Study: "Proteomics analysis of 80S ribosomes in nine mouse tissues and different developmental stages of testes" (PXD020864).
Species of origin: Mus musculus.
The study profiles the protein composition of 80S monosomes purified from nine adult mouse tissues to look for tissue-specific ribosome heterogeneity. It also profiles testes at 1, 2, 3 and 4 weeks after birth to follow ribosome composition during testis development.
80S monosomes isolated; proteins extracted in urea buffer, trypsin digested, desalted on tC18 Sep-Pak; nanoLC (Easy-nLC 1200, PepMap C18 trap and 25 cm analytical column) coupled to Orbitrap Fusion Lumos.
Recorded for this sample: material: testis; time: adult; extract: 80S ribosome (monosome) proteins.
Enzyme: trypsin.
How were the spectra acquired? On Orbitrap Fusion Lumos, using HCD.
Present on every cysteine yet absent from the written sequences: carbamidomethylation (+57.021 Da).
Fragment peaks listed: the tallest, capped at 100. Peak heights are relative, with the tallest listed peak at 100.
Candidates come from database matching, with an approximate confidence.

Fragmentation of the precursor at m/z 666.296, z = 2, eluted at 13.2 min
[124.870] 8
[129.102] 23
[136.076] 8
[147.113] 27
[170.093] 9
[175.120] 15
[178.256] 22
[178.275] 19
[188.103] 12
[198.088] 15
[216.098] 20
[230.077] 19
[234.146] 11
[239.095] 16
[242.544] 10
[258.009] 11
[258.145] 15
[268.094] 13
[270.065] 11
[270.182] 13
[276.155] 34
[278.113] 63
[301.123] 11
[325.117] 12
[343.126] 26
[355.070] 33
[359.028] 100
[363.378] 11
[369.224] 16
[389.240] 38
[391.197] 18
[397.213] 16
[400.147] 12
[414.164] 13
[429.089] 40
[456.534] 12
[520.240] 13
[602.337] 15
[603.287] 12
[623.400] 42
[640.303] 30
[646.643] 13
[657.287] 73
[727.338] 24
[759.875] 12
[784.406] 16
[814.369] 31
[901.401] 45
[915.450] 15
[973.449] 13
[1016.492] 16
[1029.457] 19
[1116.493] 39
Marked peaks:
175.12 → y1
188.10 → a2
198.09 → b2-H2O
216.10 → b2
343.13 → b4-NH3
414.16 → b5-NH3
640.30 → y6
657.29 → precursor-H2O++
727.34 → y7
814.37 → y8
901.40 → y9
1029.46 → y11
1116.49 → y12
ID: QSSGASSSSFSSGR (near certain)
Formula: C51H82N18O24 | From protein: Putative ATP-dependent RNA helicase Pl10 (D1Pas1, P16381) | Measured neutral mass: 1330.577 Da | Residues the ladder does not order: Q1-S2, G4-A5, S9-G13